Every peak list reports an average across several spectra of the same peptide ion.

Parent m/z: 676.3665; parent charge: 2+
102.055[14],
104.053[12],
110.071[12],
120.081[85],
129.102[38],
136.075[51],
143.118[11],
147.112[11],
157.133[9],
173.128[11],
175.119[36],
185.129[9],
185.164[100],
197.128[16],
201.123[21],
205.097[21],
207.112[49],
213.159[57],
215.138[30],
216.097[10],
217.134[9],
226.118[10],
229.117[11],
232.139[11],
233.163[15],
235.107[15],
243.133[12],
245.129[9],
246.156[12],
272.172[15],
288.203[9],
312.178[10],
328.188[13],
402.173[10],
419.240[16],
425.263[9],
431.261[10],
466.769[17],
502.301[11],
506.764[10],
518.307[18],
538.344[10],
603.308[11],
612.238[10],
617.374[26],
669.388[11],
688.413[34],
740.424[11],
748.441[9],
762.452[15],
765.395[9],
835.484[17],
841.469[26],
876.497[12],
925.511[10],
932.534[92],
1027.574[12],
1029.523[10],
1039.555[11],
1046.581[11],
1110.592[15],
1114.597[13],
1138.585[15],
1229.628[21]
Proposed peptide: IVDF(deam)GAFVAIGGGK (confidence 99%)
Mods: deamidation on F4 | Explained intensity: 27% | Bond coverage: 7 of 13 | Protein: Polyribonucleotide nucleotidyltransferase (pnp, P05055) | Residues: 632-645 | Organism: Escherichia coli
Peak labels:
F immonium 120.081
y1-H2O 129.102
y1 147.112
a2 185.164
b2 213.159
b3 328.188
y5 431.261
y6 502.301
y8 748.441
y10 876.497

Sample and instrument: This one is from Escherichia coli. MS/MS fragmentation: HCD.